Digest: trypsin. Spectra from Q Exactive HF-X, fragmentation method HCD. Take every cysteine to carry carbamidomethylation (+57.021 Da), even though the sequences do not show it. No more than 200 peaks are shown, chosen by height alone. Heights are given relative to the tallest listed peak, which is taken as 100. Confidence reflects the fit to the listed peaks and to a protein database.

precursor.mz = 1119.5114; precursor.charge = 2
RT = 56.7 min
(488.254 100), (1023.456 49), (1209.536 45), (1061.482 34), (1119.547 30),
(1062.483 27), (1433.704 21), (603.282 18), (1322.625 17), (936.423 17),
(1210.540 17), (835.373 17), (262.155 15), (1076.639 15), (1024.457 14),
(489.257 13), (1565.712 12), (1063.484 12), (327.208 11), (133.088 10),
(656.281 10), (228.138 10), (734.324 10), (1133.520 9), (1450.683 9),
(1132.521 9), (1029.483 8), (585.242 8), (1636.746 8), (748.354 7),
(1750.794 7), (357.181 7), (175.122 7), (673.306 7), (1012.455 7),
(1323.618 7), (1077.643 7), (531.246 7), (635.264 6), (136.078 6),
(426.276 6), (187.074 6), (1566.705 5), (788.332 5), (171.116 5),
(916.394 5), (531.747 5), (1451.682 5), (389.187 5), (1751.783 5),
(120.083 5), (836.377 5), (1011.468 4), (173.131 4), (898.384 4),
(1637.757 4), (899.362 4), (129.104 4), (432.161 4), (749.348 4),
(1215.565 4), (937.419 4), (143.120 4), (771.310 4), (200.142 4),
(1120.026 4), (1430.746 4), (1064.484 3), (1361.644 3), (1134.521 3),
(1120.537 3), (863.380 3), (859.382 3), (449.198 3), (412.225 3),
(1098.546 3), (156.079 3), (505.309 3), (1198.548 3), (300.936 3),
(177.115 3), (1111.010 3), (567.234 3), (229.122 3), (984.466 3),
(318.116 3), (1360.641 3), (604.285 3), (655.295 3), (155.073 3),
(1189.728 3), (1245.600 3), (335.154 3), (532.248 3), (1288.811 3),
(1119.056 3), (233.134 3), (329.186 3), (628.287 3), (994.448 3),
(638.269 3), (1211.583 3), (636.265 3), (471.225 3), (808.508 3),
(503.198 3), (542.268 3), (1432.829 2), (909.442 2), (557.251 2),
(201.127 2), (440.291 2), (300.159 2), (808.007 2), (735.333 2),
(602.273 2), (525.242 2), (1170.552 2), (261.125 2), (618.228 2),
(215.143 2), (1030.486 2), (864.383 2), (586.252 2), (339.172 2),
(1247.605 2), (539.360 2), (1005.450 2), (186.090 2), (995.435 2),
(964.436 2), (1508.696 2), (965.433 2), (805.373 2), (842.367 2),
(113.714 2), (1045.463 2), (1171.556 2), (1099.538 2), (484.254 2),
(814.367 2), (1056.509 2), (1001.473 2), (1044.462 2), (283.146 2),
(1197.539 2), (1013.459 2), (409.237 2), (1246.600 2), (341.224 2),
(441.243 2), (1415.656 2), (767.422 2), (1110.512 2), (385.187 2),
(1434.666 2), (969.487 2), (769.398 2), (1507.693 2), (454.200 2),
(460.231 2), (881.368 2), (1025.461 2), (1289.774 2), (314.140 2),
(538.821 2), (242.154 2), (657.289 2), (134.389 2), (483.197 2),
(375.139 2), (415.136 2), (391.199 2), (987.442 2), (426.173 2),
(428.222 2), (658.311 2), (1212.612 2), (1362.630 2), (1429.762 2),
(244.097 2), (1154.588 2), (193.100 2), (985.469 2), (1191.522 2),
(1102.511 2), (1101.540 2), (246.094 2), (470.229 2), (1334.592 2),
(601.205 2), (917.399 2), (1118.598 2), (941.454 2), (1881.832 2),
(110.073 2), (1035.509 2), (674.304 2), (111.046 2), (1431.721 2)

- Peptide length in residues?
  Residues: 20.

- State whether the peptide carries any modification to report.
  No modifications to list.

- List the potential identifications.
  1. GLGEMNADQLWSTTMDPESR: 99%

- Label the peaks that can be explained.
  * 175.122 = y1
* 262.155 = y2
* 391.199 = y3
* 488.254 = y4
* 603.282 = y5
* 734.324 = y6
* 835.373 = y7
* 936.423 = y8
* 1023.456 = y9
* 1209.536 = y10
* 1322.625 = y11
* 1450.683 = y12
* 1565.712 = y13
* 1636.746 = y14
* 1750.794 = y15
* 1881.832 = y16
* 171.116 = b2
* 228.138 = b3
* 357.181 = b4
* 602.273 = b6
* 673.306 = b7
* 788.332 = b8
* 916.394 = b9
* 1029.483 = b10
* 1215.565 = b11
* 471.225 = y4-NH3
* 1005.450 = y9-H2O
* 1191.522 = y10-H2O
* 339.172 = b4-H2O
* 585.242 = b6-NH3
* 655.295 = b7-H2O
* 656.281 = b7-NH3
* 771.310 = b8-NH3
* 898.384 = b9-H2O
* 899.362 = b9-NH3
* 1011.468 = b10-H2O
* 1012.455 = b10-NH3
* 143.120 = a2
* 200.142 = a3
* 329.186 = a4
* 1110.512 = parent-H2O++
* 186.090 = internal NA
* 187.074 = internal GE
* 242.154 = internal QL
* 244.097 = internal DQ
* 246.094 = internal MN
* 300.159 = internal LGE
* 314.140 = internal PES
* 318.116 = internal GEM
* 375.139 = internal EMN
* 428.222 = internal ADQL
* 432.161 = internal GEMN
* 489.257 = y4 isotope
* 604.285 = y5 isotope
* 657.289 = b7-NH3 isotope
* 674.304 = b7 isotope
* 735.333 = y6 isotope
* 836.377 = y7 isotope
* 917.399 = b9 isotope
* 937.419 = y8 isotope
* 1013.459 = b10-NH3 isotope
* 1024.457 = y9 isotope
* 1025.461 = y9 2nd isotope
* 1030.486 = b10 isotope
* 1111.010 = parent-H2O++ isotope
* 1210.540 = y10 isotope
* 1323.618 = y11 isotope
* 1451.682 = y12 isotope
* 1566.705 = y13 isotope
* 1637.757 = y14 isotope
* 1751.783 = y15 isotope